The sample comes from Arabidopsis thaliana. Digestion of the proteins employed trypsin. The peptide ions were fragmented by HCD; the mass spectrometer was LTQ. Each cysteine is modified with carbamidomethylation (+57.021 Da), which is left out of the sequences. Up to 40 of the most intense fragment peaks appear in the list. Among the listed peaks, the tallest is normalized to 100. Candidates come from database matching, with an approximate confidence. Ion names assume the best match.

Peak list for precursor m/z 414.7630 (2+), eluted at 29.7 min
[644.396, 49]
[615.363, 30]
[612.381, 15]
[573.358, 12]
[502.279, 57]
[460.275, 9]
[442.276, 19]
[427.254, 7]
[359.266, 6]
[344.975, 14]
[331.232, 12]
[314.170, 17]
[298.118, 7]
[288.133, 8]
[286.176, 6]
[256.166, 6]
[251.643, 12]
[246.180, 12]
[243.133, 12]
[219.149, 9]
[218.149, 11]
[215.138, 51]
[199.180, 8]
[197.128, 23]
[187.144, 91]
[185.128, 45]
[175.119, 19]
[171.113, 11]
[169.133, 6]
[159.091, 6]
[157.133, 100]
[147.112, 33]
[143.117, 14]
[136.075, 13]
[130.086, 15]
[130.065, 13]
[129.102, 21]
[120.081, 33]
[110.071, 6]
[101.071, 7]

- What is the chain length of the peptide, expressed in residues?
  8 residues long.

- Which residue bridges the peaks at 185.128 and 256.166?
  For a gap of 71.038, the match is alanine (A), with residue mass 71.037.

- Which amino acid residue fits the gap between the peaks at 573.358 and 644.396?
  Subtraction gives 71.038, which matches the residue mass of alanine (A) (71.037).

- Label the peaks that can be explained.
  y1 +K: 147.112
y2 +A: 218.149
y3 +L: 331.232
y4 +E: 460.275
y5 +L: 573.358
y6 +A: 644.396
b2 +AL: 185.128
b3 +A: 256.166
y1-18: 129.102
y1-17: 130.086
a2: 157.133
ALE internal: 314.170
LALE internal: 427.254

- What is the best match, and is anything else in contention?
  ALALELAK
Estimated confidence: very high, 99%
Alternatives: none close

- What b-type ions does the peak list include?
  b2 and b3.

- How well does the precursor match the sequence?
  m/z (calc) = 414.7631; error = -0.2 ppm.

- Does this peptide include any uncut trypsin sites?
  Missed cleavages: none.